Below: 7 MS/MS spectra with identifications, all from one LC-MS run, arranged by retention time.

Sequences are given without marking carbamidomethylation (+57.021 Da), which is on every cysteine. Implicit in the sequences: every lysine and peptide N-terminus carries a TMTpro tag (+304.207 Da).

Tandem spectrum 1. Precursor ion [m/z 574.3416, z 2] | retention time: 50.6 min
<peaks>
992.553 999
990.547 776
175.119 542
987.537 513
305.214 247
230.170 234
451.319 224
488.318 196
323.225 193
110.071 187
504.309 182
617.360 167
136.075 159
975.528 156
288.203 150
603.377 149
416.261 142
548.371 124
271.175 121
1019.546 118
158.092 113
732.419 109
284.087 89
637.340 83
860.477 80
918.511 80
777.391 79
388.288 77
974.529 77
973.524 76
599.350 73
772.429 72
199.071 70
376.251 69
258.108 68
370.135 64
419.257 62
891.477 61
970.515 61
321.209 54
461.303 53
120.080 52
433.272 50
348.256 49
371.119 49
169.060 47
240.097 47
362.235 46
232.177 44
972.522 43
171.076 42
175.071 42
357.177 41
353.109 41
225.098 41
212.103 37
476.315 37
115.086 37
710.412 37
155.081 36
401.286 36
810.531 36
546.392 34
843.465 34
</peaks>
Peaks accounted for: 175.119 [y1], 288.203 [y2], 416.261 [y3], 772.429 [y7], 376.251 [b1], 433.272 [b2], 504.309 [b3], 603.377 [b4], 732.419 [b5], 860.477 [b6], 158.092 [y1-NH3], 271.175 [y2-NH3], 348.256 [a1], 476.315 [a3], 357.177 [int. VEQ], 305.214 [intact tag]
Suggested sequence: AGAVEQLR, 0.99

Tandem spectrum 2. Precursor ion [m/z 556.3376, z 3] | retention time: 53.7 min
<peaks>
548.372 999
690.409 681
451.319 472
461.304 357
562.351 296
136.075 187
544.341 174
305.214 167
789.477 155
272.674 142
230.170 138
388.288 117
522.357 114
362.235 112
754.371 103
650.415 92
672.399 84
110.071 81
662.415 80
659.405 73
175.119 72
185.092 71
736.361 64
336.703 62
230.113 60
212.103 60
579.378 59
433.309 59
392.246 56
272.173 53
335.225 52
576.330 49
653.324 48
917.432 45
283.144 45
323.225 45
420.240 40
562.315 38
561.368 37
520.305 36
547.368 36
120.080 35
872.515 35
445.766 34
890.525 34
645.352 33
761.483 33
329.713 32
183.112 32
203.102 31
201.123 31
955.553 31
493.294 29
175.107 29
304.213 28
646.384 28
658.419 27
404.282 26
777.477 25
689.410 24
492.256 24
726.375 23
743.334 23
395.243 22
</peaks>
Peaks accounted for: 451.319 [y1], 548.372 [y2], 777.477 [y4], 362.235 [b1], 461.304 [b2], 562.351 [b3], 690.409 [b4], 789.477 [b5], 890.525 [b6], 658.419 [y3-H2O], 659.405 [y3-NH3], 544.341 [b3-H2O], 672.399 [b4-H2O], 872.515 [b6-H2O], 433.309 [a2], 662.415 [a4], 761.483 [a5], 175.107 [int. TT-CO], 183.112 [int. VT-H2O], 185.092 [int. TT-H2O], 201.123 [int. VT], 203.102 [int. TT], 212.103 [int. TQ-H2O], 230.113 [int. TQ], 305.214 [intact tag]
Suggested sequence: GVTQVTTQPK, 0.99

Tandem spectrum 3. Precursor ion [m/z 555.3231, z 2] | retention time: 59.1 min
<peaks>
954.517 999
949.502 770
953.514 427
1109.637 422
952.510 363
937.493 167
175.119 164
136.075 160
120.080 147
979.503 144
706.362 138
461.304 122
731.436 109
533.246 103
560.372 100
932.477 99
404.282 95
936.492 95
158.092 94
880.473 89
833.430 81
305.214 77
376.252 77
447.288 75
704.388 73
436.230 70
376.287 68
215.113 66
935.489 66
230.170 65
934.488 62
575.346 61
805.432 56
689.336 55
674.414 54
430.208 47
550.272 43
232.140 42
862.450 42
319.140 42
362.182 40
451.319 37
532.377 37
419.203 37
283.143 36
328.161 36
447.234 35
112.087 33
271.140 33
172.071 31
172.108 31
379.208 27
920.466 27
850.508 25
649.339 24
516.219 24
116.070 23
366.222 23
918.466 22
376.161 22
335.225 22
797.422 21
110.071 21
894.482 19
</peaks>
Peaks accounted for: 175.119 [y1], 232.140 [y2], 379.208 [y3], 436.230 [y4], 550.272 [y5], 649.339 [y6], 706.362 [y7], 404.282 [b1], 461.304 [b2], 560.372 [b3], 674.414 [b4], 731.436 [b5], 158.092 [y1-NH3], 215.113 [y2-NH3], 362.182 [y3-NH3], 419.203 [y4-NH3], 533.246 [y5-NH3], 689.336 [y7-NH3], 376.287 [a1], 532.377 [a3], 1109.637 [p], 271.140 [int. GVN], 319.140 [int. NGF], 328.161 [int. GVNG], 376.161 [int. NGFG], 112.087 [R-NH3 immonium], 120.080 [F immonium], 305.214 [intact tag]
Suggested sequence: VGVNGFGR, 0.99

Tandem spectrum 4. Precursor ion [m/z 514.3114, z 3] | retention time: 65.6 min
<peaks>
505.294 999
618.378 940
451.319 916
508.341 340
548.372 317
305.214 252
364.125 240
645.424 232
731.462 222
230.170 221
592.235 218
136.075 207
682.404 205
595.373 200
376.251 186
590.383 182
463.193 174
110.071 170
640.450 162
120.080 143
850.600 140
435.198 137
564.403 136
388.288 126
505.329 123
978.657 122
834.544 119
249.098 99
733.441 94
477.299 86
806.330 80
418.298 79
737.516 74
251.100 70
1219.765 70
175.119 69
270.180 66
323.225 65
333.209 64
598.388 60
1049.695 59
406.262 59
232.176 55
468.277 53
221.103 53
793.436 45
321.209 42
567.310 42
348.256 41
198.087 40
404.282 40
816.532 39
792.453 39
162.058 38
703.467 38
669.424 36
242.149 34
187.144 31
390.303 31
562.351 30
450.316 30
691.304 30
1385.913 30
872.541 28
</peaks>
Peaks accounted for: 451.319 [y1], 508.341 [y2], 595.373 [y3], 682.404 [y4], 376.251 [b1], 505.294 [b2], 618.378 [b3], 731.462 [b4], 792.453 [y5-H2O], 793.436 [y5-NH3], 348.256 [a1], 477.299 [a2], 590.383 [a3], 703.467 [a4], 242.149 [int. LQ], 305.214 [intact tag]
Suggested sequence: AEILQSSGK, 0.99

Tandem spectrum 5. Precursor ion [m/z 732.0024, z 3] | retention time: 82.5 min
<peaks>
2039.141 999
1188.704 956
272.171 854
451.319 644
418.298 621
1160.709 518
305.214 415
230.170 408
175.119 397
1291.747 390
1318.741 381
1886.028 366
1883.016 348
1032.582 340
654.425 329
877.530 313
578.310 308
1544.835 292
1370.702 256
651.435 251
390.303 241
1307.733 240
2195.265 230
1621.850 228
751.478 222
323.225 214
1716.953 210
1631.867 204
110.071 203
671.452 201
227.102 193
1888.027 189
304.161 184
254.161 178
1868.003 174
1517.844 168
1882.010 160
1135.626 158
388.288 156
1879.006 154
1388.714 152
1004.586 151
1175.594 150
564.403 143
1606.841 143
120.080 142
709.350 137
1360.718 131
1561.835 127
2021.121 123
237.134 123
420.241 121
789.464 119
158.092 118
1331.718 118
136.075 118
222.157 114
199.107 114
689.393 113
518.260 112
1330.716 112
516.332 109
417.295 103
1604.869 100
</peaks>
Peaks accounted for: 175.119 [y1], 272.171 [y2], 420.241 [b1], 578.310 [b3], 709.350 [b4], 158.092 [y1-NH3], 254.161 [y2-H2O], 120.080 [F immonium], 136.075 [Y immonium], 305.214 [intact tag]
Suggested sequence: DASMQDSDTFEIYDPR, 0.90
Probably mixed in: LPRPPPPEMPESLK/3 at m/z 732.76, with 451.319 [y1], 564.403 [y2], 651.435 [y3], 671.452 [b3], 877.530 [y5], 1188.704 [b8], 1331.718 [y9]

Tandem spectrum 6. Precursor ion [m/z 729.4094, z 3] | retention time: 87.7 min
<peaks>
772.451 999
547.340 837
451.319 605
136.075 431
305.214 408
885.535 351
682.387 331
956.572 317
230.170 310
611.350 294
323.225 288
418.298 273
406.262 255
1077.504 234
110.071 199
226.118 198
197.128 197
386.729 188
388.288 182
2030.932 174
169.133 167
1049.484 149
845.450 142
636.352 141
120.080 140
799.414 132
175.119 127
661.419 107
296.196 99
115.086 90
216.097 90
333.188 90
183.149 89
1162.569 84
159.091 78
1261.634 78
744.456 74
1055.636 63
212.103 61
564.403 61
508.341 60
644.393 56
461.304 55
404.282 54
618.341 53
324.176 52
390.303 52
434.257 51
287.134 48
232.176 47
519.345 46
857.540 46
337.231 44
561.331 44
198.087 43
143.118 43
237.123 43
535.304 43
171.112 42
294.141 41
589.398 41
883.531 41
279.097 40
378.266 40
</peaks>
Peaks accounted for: 451.319 [y1], 611.350 [y2], 682.387 [y3], 845.450 [y4], 418.298 [b1], 547.340 [b2], 644.393 [b3], 772.451 [b4], 885.535 [b5], 956.572 [b6], 1055.636 [b7], 333.188 [y3-NH3^2+], 390.303 [a1], 519.345 [a2], 744.456 [a4], 857.540 [a5], 143.118 [int. AV-CO], 171.112 [int. AV], 198.087 [int. NT-H2O], 216.097 [int. NT], 226.118 [int. PQ], 287.134 [int. ANT], 136.075 [Y immonium], 305.214 [intact tag]
Suggested sequence: LEPQIAVANTYACK, 0.99

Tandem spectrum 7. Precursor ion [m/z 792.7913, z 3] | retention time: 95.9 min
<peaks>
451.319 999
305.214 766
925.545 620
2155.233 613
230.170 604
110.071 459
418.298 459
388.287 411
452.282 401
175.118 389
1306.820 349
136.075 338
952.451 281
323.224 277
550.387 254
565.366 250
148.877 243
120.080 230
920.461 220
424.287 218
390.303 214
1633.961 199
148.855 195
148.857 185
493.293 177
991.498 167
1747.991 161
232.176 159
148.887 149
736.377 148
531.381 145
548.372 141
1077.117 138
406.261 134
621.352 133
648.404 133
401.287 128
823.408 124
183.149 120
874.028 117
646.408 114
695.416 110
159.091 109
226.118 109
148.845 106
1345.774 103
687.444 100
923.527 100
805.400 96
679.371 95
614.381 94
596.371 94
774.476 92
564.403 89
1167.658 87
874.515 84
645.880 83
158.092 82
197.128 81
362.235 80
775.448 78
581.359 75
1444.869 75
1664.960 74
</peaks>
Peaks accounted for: 175.118 [y1], 401.287 [y3], 925.545 [y8], 1444.869 [y10], 1664.960 [y12], 452.282 [b1], 565.366 [b2], 158.092 [y1-NH3], 1747.991 [y13-CH4SO], 648.404 [b3-CH4SO], 424.287 [a1], 120.080 [F immonium], 136.075 [Y immonium], 305.214 [intact tag]
Suggested sequence: FLM[+15.9949]YGSKPQVAEIIR, 0.99

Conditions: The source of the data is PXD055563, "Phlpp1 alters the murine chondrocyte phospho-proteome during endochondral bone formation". The specimen is from Mus musculus. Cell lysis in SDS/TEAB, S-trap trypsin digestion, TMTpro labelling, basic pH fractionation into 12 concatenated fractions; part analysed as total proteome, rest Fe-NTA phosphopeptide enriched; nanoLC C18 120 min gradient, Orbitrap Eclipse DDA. The sample: material: chondrocytes; extract: total protein (unenriched); fraction: 09. Digest: trypsin.